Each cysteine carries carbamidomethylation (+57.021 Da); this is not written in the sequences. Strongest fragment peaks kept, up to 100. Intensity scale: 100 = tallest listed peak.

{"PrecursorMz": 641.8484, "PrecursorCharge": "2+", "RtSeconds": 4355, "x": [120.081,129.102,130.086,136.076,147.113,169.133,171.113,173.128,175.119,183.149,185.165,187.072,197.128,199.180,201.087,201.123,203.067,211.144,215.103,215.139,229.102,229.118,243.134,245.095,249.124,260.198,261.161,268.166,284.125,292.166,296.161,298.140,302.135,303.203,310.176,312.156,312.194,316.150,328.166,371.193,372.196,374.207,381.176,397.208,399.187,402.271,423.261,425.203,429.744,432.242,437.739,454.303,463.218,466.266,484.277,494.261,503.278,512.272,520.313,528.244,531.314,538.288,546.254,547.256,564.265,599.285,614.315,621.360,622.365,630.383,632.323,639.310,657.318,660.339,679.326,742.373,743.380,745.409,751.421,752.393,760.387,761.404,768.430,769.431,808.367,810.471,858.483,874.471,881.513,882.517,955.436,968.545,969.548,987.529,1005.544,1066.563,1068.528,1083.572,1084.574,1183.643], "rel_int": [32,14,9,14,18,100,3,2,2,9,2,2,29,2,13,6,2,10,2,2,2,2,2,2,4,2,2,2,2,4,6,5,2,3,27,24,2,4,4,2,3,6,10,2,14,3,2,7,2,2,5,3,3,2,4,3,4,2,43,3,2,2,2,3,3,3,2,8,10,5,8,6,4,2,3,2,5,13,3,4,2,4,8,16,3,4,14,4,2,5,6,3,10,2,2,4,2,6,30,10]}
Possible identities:
  (-17.03)-QIAEIIEAEGVK (prob. 0.99)
Chemical formula: C57H95N13O20
Theoretical neutral mass: 1281.6816 Da
Precursor error: +0.5 ppm
Share of listed intensity explained: 19%
Cleavages seen: 8 of 11
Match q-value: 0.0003
Neutral mass: 1281.682 Da
Order not shown by the fragments: Q1-A3, G10-V11
Assigned peaks:
y1: 147.11
y3: 303.20
y4: 432.24
y5: 503.28
y6: 632.32
y7: 745.41
y8: 858.48
y8++: 429.74
y9: 987.53
b3: 296.16
b4: 425.20
b5: 538.29
y1-H2O: 129.10
y1-NH3: 130.09
y6-H2O: 614.32
a2: 197.13
a3: 268.17
a4: 397.21
Further peaks fit a co-eluting peptide: LGEGTGAALMFPM(+15.99)VEAALK, 3+, precursor 641.33. Ions: b2 171.11, y2 260.20, y4 402.27, y5 531.31, y6 630.38, b8 657.32, y8 874.47

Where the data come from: enzyme=trypsin. MS2 spectra: HCD, acquired on Orbitrap Exploris 480.